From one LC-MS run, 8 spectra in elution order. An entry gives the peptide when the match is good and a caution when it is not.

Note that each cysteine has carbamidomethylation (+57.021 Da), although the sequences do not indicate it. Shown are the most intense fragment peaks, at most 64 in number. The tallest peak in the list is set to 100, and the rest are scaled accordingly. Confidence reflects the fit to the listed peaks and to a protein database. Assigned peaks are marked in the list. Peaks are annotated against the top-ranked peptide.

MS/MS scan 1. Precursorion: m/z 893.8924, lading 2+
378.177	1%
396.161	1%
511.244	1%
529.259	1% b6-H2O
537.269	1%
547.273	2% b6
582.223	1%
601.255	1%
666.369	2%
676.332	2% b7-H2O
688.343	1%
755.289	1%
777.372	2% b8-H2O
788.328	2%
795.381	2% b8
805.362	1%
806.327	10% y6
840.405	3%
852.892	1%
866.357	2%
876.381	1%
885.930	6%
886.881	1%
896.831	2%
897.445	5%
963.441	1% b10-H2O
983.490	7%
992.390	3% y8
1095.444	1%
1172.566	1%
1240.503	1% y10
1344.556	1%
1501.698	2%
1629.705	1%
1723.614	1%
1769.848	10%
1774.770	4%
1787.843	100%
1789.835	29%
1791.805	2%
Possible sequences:
1) ASSVTTFTGEP[+15.9949]NM[+15.9949]CPR 20%
2) ASSVTTFTGEPNM[+15.9949]CP[+15.9949]R 20%

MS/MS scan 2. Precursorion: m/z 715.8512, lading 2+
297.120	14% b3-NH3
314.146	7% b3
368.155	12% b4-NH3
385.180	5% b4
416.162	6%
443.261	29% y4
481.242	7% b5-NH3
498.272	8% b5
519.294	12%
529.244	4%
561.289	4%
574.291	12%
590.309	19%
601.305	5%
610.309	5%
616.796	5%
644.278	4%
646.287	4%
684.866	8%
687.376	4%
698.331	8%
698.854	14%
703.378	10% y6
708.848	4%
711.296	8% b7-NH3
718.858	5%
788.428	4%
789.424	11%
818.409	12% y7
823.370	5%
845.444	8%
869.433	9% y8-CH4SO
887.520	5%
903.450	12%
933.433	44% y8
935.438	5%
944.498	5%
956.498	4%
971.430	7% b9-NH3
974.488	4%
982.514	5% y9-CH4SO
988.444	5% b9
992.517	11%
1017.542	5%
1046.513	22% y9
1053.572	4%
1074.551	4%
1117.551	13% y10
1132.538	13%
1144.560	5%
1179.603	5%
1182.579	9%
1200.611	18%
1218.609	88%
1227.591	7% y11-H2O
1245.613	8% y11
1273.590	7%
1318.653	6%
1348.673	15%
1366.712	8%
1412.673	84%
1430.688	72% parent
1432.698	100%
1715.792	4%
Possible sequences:
1) QGQAIDDLM[+15.9949]PAQK 99%
Intensity explained: 35% | Order not fixed by the main ion series: Q1-G2, L8-M9, P10-K13

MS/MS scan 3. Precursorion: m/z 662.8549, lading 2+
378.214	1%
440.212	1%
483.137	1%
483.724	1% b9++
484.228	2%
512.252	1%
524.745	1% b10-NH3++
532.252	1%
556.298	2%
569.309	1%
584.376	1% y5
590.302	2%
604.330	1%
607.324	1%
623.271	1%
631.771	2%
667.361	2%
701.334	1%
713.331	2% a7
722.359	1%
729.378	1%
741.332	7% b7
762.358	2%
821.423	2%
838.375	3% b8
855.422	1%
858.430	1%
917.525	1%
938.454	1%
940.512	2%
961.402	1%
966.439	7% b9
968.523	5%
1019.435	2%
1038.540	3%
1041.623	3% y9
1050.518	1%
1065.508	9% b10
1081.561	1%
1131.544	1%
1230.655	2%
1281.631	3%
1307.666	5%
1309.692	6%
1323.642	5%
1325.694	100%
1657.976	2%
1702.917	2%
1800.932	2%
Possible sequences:
1) AD[-18.0106]DGRPFPQVIK 20%
2) ADD[-18.0106]GRPFPQVIK 20%

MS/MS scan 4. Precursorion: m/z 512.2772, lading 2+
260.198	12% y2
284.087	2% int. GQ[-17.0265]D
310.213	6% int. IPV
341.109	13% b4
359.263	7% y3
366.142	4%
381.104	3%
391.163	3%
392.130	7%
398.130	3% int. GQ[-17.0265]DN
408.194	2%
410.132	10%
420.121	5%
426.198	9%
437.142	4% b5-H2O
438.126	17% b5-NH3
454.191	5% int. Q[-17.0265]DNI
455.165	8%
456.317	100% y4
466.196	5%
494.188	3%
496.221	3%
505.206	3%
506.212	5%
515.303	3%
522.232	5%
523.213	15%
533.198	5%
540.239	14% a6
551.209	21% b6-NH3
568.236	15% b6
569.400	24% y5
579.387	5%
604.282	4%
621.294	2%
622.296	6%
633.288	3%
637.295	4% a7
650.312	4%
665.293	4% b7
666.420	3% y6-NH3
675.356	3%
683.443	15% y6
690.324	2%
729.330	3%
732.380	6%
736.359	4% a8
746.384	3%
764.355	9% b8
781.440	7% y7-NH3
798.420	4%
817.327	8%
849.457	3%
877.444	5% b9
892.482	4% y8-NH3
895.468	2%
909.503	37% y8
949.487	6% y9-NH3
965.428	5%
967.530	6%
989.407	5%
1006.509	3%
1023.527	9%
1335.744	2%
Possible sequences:
1) GGQ[-17.0265]DNIPVLK 60%

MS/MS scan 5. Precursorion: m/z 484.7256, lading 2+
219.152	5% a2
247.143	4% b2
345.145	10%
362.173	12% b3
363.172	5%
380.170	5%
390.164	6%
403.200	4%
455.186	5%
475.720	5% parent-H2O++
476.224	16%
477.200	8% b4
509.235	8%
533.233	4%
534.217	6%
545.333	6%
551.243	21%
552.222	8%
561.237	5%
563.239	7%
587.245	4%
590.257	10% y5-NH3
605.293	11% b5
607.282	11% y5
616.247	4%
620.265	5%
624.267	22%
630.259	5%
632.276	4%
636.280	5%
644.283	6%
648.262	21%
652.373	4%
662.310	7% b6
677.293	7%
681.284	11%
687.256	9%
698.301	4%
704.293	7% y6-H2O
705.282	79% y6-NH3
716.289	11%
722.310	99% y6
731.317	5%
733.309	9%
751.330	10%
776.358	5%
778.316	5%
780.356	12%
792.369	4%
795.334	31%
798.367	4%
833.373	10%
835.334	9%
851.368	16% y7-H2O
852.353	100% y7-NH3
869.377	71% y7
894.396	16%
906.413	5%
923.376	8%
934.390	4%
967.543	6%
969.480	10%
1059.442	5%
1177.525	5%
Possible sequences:
1) VFS[+27.9949]DKGCK 90%
Intensity explained: 52% | Order not fixed by the main ion series: C7-K8

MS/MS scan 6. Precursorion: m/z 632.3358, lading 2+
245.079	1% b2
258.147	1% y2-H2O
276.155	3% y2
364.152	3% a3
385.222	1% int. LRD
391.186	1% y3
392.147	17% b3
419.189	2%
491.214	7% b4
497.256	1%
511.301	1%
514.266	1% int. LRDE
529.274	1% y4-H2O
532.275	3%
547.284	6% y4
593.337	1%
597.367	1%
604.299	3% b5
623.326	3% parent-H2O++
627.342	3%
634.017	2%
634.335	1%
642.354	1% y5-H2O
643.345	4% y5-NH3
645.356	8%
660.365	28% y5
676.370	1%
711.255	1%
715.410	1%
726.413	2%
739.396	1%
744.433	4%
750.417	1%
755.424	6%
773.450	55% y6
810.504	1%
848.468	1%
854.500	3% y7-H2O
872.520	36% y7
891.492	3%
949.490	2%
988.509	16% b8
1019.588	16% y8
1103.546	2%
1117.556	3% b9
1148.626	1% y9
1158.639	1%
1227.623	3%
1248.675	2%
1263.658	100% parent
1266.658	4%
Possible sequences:
1) [+27.9949]-SEFVILRDEK 85%
Intensity explained: 84% | Order not fixed by the main ion series: none

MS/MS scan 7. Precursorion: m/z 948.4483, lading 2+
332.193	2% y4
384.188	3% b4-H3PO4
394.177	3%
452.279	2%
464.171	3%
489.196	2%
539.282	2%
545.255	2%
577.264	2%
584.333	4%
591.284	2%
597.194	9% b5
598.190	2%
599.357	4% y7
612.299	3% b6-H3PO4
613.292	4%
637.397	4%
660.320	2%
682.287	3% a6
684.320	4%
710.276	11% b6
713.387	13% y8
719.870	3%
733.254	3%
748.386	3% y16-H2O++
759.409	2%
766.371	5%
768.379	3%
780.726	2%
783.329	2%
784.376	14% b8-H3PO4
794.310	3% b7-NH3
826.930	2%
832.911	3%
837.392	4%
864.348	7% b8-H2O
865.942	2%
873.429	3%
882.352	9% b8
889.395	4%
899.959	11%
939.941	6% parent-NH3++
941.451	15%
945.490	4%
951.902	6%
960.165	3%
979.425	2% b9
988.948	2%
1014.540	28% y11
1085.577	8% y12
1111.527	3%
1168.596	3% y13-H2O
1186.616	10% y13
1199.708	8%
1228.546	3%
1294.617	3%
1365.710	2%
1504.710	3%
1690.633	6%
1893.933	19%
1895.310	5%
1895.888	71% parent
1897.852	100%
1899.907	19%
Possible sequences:
1) S[+79.9663]QSVDITAPGFNPLGGAGK 60%
2) SQS[+79.9663]VDITAPGFNPLGGAGK 35%

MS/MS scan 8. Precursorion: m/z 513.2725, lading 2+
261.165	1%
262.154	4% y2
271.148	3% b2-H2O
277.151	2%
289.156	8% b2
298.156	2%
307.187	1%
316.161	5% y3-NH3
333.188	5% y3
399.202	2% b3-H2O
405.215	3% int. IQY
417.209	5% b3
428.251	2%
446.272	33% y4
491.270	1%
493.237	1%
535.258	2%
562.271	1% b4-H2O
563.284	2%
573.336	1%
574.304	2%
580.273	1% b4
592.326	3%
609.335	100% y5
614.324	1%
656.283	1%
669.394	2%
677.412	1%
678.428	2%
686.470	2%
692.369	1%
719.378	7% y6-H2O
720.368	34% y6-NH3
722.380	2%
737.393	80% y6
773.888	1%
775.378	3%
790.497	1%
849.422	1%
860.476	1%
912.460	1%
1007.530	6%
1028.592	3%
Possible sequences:
1) [+27.9949]-FIQYLASR 70%

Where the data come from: The sample comes from Mus musculus. Experimental condition: extract: BONCAT-labelled protein enrichment (DBCO beads). Protein cleavage by trypsin. Spectra were acquired on timsTOF Pro.